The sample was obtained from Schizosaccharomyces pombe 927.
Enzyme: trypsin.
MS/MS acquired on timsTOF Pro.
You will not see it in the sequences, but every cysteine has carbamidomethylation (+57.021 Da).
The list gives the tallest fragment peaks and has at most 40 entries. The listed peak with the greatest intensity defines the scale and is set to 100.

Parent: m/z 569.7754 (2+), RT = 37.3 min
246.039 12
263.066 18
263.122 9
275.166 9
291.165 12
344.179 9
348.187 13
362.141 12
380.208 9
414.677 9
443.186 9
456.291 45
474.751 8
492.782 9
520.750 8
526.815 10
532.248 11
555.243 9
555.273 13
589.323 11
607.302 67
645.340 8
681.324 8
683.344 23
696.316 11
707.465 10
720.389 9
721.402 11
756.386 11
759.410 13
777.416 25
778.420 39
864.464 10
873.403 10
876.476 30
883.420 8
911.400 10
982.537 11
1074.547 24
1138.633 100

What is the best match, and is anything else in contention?
DM(ox)VGISATGSGK, 99%

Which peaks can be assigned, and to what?
291.165 y3 +SGK, 348.187 y4 +G, 607.302 y7 +SAT, 720.389 y8 +I, 777.416 y9 +G, 876.476 y10 +V, 263.066 b2 +DM(ox), 362.141 b3 +V, 532.248 b5 +GI, 759.410 y9-H2O, 380.208 y9-H2O^2, 555.273 b6-CH4SO

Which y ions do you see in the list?
y3, y4, y7, y8, y9 and y10.

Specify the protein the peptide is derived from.
ATP-dependent RNA helicase dbp2 (dbp2, P24782), residues 161 to 172.

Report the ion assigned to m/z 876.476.
The identity of the m/z 876.476 peak is y10: the last 10 residues (VGISATGSGK), charge 1+.

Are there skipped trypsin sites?
Zero missed sites.